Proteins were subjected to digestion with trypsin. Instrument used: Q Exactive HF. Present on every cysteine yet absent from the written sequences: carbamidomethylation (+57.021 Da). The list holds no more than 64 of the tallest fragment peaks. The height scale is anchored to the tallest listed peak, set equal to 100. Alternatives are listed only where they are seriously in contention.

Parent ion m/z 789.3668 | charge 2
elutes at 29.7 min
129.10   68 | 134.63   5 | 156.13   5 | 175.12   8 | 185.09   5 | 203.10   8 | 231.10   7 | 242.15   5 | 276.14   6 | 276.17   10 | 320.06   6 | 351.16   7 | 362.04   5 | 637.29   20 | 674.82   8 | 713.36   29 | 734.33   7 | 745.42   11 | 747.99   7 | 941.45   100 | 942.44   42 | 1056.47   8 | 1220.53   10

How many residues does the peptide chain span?
13 residues long.

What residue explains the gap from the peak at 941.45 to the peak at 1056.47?
Gap of 115.02 observed, consistent with residue mass 115.03 for aspartate (D).

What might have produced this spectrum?
TEKYDPMPPESQR (99%)

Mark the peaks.
  175.12 y1
  203.10 a2
  231.10 b2
  637.29 b5
  713.36 y6
  734.33 b6
  941.45 y8
  1056.47 y9

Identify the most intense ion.
m/z 941.45: y8, the last 8 residues (PMPPESQR), charge 1+.

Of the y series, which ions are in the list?
y1, y6, y8 and y9.